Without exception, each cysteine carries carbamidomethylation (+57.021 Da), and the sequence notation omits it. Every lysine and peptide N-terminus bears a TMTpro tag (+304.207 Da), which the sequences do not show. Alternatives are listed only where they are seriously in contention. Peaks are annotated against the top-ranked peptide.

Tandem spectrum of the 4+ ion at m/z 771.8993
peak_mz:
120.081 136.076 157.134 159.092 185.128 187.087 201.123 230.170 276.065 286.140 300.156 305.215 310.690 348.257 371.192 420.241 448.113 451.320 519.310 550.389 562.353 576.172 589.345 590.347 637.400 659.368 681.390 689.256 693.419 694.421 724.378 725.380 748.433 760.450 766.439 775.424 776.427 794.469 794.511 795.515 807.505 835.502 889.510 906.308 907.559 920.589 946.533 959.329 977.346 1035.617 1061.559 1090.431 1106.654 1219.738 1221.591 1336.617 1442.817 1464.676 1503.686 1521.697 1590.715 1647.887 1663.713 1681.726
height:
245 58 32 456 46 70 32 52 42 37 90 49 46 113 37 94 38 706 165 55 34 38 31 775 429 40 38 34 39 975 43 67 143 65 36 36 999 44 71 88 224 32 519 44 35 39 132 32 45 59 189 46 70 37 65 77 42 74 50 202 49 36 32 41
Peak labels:
157.134 → int. LA-CO
159.092 → immonium W
185.128 → int. LA
276.065 → int. DC
286.140 → int. LGD
300.156 → int. LAD
305.215 → tag ion
310.690 → y2-NH3²⁺
371.192 → int. ALAD
420.241 → b1
448.113 → int. GDCD
451.320 → y1
519.310 → b2
562.353 → a3
590.347 → b3
637.400 → y2
694.421 → y3
748.433 → a4
776.427 → b4
807.505 → y4
889.510 → b5
920.589 → y5
946.533 → b6
1035.617 → y6
1061.559 → b7
1106.654 → y7
1219.738 → y8
1221.591 → b8
1336.617 → b9
1464.676 → b10
1503.686 → b11-H2O
1521.697 → b11
1663.713 → b12-H2O
1681.726 → b12
Assignment: DVAWLGDCDQGCLALADLLGWK [almost certain, 99%]
Modifications: only the fixed ones; Precursor error: -0.8 ppm; Explained intensity: 81%; Protein: NAD-dependent protein deacetylase sirtuin-2 (Sirt2, Q5RJQ4); Species: Rattus norvegicus; Order not shown by the fragments: L13-A14

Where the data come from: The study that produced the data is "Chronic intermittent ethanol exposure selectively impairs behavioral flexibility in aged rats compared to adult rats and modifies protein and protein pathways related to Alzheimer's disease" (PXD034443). The biological source of the sample is Rattus norvegicus. The sample: material: hippocampus; time: young adult (8 weeks old at start); tmt mix: ethanol gavage and water gavage rats; fraction: 8. Digestion: trypsin. Mass spectrometer used: Q Exactive HF.